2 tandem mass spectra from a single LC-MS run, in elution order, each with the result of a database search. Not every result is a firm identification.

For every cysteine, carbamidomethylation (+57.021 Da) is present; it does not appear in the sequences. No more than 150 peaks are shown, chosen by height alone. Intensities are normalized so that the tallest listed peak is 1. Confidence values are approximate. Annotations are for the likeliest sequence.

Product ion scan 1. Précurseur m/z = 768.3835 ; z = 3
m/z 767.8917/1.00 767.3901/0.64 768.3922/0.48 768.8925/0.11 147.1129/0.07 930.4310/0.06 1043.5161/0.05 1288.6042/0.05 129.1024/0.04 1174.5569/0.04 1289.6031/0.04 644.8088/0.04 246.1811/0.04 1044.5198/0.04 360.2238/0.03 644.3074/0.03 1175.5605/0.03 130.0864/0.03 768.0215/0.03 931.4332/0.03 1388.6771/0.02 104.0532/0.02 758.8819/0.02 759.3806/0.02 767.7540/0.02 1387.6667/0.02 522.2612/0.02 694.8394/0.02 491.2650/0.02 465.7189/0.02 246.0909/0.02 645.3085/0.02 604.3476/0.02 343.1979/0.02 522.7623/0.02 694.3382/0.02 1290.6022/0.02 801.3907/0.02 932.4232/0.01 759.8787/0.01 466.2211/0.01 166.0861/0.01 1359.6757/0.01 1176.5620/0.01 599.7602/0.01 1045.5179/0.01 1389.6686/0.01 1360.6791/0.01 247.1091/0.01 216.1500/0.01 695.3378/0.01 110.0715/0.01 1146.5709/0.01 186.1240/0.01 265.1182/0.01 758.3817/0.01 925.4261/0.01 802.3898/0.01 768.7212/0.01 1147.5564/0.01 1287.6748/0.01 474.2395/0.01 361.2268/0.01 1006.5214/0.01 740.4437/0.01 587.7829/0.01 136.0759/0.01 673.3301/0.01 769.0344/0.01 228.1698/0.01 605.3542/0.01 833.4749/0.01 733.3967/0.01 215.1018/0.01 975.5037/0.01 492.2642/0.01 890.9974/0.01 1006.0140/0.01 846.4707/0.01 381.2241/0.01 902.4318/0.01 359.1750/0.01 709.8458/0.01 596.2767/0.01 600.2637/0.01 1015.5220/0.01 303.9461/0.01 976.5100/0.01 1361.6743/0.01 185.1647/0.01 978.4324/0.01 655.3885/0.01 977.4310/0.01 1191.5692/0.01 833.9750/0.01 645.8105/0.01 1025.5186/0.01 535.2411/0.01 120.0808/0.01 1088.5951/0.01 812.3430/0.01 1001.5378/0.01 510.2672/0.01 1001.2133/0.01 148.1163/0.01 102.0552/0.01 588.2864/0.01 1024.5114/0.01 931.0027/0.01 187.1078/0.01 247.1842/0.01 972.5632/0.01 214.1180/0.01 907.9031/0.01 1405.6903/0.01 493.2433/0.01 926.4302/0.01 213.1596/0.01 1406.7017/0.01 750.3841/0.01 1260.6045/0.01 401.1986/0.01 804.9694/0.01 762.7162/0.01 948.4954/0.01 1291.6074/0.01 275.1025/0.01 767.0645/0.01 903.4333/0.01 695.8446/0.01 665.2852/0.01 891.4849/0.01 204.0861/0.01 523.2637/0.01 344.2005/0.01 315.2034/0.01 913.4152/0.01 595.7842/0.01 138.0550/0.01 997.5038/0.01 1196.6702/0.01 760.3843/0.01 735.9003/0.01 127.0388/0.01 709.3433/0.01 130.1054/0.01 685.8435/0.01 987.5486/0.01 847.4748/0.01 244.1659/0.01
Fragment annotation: 102.06 E immonium | 104.05 M immonium | 110.07 H immonium | 129.10 y1-H2O | 130.09 y1-NH3 | 130.11 y1-H2O M+1 | 136.08 Y immonium | 147.11 y1 | 148.12 y1 M+1 | 359.18 int. MNI | 401.20 b6^2 | 465.72 b7^2 | 466.22 b7^2 M+1 | 644.81 b10^2 | 645.31 b10^2 M+1 | 645.81 b10^2 M+2 | 762.72 prec-NH3^3 | 801.39 b6 | 802.39 b6 M+1 | 902.43 y8 | 903.43 y8 M+1 | 913.42 b7-NH3 | 930.43 b7 | 931.43 b7 M+1 | 997.50 y9-H2O | 1015.52 y9 | 1260.60 a10 | 1288.60 b10 | 1289.60 b10 M+1 | 1290.60 b10 M+2 | 1291.61 b10 M+3
Peptide: KSQRWDEMNILATYHPADK
ID confidence: tentative
Precursor neutral mass: 2302.129 Da

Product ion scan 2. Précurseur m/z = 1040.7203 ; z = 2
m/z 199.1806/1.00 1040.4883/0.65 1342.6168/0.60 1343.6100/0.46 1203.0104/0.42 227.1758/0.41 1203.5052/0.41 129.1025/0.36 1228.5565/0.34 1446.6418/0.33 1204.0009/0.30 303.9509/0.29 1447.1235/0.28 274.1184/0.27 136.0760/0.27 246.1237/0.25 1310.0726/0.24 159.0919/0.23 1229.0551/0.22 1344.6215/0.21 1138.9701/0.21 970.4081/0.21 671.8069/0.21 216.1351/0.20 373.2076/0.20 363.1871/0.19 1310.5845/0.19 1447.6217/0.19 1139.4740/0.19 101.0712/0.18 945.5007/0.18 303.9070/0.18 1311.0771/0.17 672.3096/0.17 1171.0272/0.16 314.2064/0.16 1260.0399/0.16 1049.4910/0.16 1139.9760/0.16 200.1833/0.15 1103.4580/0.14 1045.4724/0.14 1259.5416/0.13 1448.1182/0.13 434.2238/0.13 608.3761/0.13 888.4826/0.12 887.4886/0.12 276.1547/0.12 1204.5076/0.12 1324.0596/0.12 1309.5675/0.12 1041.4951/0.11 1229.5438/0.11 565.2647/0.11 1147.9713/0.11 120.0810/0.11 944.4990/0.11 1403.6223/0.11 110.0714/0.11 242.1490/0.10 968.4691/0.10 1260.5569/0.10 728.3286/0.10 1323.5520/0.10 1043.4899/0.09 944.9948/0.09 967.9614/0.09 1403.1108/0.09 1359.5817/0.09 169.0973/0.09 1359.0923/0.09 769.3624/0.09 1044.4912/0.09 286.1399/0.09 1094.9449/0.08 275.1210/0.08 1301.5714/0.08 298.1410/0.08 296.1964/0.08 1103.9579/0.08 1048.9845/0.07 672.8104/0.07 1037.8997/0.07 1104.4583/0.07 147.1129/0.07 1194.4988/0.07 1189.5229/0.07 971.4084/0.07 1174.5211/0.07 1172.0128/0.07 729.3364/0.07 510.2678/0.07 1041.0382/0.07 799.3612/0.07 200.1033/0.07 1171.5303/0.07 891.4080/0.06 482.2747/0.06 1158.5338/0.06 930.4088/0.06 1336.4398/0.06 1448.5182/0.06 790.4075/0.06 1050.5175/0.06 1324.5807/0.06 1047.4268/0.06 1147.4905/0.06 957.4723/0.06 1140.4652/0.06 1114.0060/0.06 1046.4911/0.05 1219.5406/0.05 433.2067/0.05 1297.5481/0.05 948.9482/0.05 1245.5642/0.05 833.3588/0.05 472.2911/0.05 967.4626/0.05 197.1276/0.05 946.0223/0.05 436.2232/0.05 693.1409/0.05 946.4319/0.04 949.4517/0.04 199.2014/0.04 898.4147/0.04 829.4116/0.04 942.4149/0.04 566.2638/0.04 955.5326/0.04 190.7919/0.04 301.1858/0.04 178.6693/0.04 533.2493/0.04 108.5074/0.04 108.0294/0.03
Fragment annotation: none made
Peptide: no confident match
Precursor neutral mass: 2079.426 Da
Several fragments fit a peptide of similar m/z: LISWYDNEYGYSNRVVDLMAYMASKE (3+), giving 227.18 b2 | 276.15 y2 | 314.21 b3 | 363.19 y3 | 434.22 y4 | 565.26 y5 | 728.33 y6 | 799.36 y7 | 930.41 y8 | 1043.49 y9

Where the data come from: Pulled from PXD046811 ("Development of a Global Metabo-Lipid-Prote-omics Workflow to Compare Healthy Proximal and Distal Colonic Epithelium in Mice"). The sample is from Mus musculus. Sample details: genotype: wild type; health: healthy. Proteins were subjected to digestion with trypsin. Which instrument and fragmentation? Q Exactive HF-X and HCD.